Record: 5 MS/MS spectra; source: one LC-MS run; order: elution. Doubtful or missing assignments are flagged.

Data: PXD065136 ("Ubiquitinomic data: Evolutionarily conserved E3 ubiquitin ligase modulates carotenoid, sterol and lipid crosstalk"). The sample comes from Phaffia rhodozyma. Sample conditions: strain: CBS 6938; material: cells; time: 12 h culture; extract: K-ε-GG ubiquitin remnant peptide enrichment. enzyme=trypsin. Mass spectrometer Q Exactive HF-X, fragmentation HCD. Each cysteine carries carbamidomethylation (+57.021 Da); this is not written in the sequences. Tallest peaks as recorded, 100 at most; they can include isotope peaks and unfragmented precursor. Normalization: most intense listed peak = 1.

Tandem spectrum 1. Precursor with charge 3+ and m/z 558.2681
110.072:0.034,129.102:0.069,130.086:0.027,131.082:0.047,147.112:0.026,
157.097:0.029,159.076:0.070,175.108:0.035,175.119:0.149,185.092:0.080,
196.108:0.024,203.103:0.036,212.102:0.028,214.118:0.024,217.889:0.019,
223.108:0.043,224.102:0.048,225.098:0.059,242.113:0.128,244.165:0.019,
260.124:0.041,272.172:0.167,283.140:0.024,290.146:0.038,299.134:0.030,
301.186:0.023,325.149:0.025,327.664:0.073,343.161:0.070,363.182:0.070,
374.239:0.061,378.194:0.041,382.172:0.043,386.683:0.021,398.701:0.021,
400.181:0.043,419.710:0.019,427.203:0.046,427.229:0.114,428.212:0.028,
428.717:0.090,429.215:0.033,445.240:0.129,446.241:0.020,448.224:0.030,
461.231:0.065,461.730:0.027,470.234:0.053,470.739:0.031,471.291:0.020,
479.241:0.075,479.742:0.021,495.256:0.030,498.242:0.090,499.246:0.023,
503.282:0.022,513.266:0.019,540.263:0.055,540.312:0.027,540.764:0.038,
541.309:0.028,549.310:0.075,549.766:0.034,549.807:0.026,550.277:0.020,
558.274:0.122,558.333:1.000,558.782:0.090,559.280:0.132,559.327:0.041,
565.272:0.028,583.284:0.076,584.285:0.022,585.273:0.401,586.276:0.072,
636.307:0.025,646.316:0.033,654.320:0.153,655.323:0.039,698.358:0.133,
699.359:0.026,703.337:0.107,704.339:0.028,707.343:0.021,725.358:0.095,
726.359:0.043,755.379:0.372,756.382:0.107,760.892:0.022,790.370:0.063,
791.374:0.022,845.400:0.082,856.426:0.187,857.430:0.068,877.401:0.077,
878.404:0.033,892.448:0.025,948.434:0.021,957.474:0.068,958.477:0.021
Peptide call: HSVTSAAAASSGSNPNSK
Probability: 99%
Next best: none found
Mods: none
Chemical formula: C66H109N23O28
Precursor mass error: +0.7 ppm
Intensity explained: 26%
Bonds covered: 10 of 17
Protein match: Serine/threonine-protein kinase RIO1 (A0A0F7SUC2)
Cleavage: one end was not made by the enzyme
Residues the ladder does not order: H1-S2, V3-A6, S13-N14, P15-S17
Annotated peaks: 110.07 [imm(H)], 129.10 [y1-H2O], 130.09 [y1-NH3], 147.11 [y1], 214.12 [y4-H2O 2+], 225.10 [b2], 242.11 [int. TSA-H2O], 260.12 [int. TSA], 283.14 [b6-H2O 2+], 299.13 [int. SNP], 327.66 [b7 2+], 363.18 [b8 2+], 386.68 [y8-H2O 2+], 398.70 [b9 2+], 427.23 [y4-H2O], 428.21 [y4-NH3], 445.24 [y4], 446.24 [y4 isotope], 565.27 [b6-H2O], 583.28 [b6], 584.29 [b6 isotope], 636.31 [b7-H2O], 646.32 [y6], 654.32 [b7], 655.32 [b7 isotope], 703.34 [y7], 704.34 [y7 isotope], 707.34 [b8-H2O], 725.36 [b8], 726.36 [b8 isotope], 790.37 [y8], 791.37 [y8 isotope], 877.40 [y9], 878.40 [y9 isotope], 948.43 [y10]

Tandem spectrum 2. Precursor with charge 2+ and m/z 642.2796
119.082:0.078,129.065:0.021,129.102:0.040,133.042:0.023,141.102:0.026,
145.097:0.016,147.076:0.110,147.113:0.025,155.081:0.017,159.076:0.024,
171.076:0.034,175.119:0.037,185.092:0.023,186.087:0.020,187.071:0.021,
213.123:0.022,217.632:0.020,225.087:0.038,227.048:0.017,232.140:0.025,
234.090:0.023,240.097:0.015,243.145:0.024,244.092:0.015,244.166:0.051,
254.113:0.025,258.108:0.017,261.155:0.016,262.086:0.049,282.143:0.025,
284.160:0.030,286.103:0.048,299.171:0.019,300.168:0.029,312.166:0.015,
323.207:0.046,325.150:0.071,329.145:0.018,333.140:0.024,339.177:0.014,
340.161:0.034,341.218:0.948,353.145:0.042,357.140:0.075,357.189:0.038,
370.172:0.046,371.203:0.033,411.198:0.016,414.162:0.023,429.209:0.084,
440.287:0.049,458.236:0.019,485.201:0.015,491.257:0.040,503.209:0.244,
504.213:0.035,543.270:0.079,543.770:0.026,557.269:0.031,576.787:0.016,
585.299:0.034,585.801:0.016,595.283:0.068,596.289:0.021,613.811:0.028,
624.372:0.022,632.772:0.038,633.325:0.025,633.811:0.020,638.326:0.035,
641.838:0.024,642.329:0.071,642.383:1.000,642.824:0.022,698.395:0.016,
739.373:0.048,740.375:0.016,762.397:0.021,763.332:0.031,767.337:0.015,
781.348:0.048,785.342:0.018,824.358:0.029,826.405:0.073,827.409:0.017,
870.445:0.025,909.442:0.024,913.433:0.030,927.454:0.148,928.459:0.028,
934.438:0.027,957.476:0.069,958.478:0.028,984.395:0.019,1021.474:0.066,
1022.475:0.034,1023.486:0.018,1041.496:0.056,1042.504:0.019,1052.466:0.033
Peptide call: QGICGTCSGTGGK via the M+1 peak
Probability: 65%
Next best: other, 35%
Annotated peaks: 129.10 [y1-H2O], 133.04 [imm(C(cam))], 147.11 [y1], 186.09 [b2], 243.15 [y3-H2O], 261.16 [y3], 282.14 [b3-NH3], 299.17 [b3], 632.77 [precursor-H2O 2+], 767.34 [y8], 824.36 [y9], 984.40 [y10]

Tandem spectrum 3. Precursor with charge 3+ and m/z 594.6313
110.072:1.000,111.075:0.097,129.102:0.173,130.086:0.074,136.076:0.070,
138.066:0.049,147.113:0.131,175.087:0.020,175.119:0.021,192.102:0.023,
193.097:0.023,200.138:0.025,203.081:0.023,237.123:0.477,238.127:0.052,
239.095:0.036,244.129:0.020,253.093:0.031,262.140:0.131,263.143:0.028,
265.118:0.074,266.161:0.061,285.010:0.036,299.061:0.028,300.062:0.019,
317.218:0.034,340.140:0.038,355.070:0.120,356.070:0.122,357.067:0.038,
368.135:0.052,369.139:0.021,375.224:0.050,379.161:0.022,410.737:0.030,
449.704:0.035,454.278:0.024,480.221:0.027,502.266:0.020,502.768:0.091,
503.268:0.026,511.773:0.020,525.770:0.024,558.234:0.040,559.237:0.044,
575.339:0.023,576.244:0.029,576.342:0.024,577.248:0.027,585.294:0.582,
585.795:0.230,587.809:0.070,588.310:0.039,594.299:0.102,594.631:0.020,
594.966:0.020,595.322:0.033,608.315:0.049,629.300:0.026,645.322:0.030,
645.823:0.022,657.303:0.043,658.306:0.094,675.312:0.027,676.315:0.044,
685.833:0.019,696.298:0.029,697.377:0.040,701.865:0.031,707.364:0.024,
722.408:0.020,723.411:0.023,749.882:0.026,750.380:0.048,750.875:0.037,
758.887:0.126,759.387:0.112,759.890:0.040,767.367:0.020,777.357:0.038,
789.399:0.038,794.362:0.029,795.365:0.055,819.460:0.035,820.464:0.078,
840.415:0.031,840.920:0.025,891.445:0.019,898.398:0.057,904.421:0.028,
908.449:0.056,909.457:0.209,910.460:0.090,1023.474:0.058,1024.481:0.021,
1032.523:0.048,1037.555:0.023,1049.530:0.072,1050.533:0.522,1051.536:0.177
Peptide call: TYNLDHKPDGWHGLK via the M+1 peak
Probability: 99%
Next best: none found
Mods: none
Chemical formula: C81H117N23O23
Intensity explained: 47%
Bonds covered: 11 of 14
Protein match: Nucleolar GTP-binding protein 2 (A0A0F7SRX9)
Residues the ladder does not order: P8-D9, G10-W11, G13-L14
Annotated peaks: 110.07 [imm(H)], 111.08 [imm(H) isotope], 129.10 [y1-H2O], 130.09 [y1-NH3], 136.08 [imm(Y)], 147.11 [y1], 237.12 [a2], 238.13 [a2 isotope], 253.09 [int. DH], 265.12 [b2], 266.16 [int. HK], 317.22 [y3], 379.16 [b3], 454.28 [y4], 480.22 [int. NLDH], 587.81 [y10 2+], 588.31 [y10 2+ isotope], 594.30 [precursor 3+], 594.63 [precursor 3+ isotope], 594.97 [precursor 3+ 2nd isotope], 645.32 [y11 2+], 645.82 [y11 2+ isotope], 697.38 [y6], 701.87 [y12 2+], 749.88 [y13-H2O 2+], 750.38 [y13-NH3 2+], 750.88 [y13-NH3 2+ isotope], 758.89 [y13 2+], 759.39 [y13 2+ isotope], 759.89 [y13 2+ 2nd isotope], 840.42 [y14 2+], 840.92 [y14 2+ isotope], 891.45 [y8-H2O], 909.46 [y8], 910.46 [y8 isotope], 1037.56 [y9]

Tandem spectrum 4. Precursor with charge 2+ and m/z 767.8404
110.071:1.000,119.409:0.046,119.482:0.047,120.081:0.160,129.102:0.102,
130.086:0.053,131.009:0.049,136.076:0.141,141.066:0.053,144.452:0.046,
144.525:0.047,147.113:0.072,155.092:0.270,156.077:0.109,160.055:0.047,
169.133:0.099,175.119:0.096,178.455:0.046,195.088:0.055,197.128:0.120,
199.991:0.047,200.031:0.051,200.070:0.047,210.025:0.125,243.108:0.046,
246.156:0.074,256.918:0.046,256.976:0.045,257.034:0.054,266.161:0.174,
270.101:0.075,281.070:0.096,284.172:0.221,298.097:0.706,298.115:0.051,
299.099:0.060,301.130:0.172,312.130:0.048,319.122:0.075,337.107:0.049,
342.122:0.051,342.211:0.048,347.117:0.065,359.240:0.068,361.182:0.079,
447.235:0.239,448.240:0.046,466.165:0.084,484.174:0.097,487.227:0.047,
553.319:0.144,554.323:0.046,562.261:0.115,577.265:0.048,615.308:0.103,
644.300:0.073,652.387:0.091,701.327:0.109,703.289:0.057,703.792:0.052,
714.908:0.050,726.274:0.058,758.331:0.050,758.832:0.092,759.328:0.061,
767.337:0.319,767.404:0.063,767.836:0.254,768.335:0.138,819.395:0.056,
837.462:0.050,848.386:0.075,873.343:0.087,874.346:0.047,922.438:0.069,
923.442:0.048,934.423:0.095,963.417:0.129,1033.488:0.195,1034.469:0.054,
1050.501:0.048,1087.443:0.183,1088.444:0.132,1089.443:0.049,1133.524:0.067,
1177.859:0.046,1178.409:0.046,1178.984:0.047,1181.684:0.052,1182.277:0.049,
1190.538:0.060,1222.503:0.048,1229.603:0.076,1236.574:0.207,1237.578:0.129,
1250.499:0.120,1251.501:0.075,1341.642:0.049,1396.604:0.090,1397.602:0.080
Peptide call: HCWQNFVDYHK via the M+1 peak
Probability: 99%
Next best: none found
Mods: only the fixed ones
Chemical formula: C70H92N20O18S
Intensity explained: 60%
Bonds covered: 10 of 10
Protein match: Cytochrome c subunit vib (A0A0F7SPZ3)
Residues the ladder does not order: none
Annotated peaks: 110.07 [imm(H)], 120.08 [imm(F)], 129.10 [y1-H2O], 130.09 [y1-NH3], 136.08 [imm(Y)], 147.11 [y1], 243.11 [int. QN], 266.16 [y2-H2O], 270.10 [a2], 284.17 [y2], 298.10 [b2], 299.10 [b2 isotope], 301.13 [int. YH], 319.12 [int. CW-CO], 347.12 [int. CW], 447.24 [y3], 448.24 [y3 isotope], 466.17 [b3-H2O], 484.17 [b3], 562.26 [y4], 644.30 [y5-NH3], 726.27 [b5], 758.33 [precursor-H2O 2+], 758.83 [precursor-H2O 2+ isotope], 759.33 [precursor-H2O 2+ 2nd isotope], 767.34 [precursor 2+], 767.84 [precursor 2+ isotope], 768.34 [precursor 2+ 2nd isotope], 873.34 [b6], 874.35 [b6 isotope], 922.44 [y7], 923.44 [y7 isotope], 1050.50 [y8], 1087.44 [b8], 1088.44 [b8 isotope], 1089.44 [b8 2nd isotope], 1222.50 [a9], 1236.57 [y9], 1237.58 [y9 isotope], 1250.50 [b9], 1251.50 [b9 isotope], 1396.60 [y10], 1397.60 [y10 isotope]

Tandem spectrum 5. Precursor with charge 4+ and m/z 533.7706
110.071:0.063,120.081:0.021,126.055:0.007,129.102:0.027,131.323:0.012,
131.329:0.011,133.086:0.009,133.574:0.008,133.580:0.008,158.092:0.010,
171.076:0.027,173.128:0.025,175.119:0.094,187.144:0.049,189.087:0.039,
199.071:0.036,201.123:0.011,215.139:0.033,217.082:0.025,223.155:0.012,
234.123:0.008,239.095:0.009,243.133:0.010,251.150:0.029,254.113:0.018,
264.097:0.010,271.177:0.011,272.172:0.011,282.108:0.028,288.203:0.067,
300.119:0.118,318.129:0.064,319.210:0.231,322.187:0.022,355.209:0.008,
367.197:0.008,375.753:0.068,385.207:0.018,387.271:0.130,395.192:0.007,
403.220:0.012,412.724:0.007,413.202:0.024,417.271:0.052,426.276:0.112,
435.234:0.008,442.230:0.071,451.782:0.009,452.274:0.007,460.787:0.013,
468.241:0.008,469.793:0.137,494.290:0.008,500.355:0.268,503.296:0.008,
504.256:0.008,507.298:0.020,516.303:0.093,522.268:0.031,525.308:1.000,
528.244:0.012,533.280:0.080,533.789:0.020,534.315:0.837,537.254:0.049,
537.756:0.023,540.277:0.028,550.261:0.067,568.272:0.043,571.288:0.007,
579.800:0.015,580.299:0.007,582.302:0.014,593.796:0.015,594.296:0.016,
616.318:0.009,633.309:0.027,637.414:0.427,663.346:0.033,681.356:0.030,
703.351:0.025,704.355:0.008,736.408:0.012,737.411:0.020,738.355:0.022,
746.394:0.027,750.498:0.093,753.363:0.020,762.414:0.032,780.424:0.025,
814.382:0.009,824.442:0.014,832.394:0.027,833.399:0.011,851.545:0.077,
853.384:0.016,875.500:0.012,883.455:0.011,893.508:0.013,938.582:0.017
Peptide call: TKEFHQTSNILESFNHAK via the M+1 peak
Probability: 60%
Next best: other, 40%
Annotated peaks: 110.07 [imm(H)], 120.08 [imm(F)], 129.10 [y1-H2O], 201.12 [y2-NH3], 355.21 [y3], 528.24 [b9-H2O 2+], 537.25 [b9 2+], 537.76 [b9 2+ isotope], 593.80 [b10 2+], 594.30 [b10 2+ isotope], 616.32 [y5], 703.35 [y6], 704.36 [y6 isotope], 753.36 [b6-H2O], 814.38 [y7-H2O], 832.39 [y7], 833.40 [y7 isotope]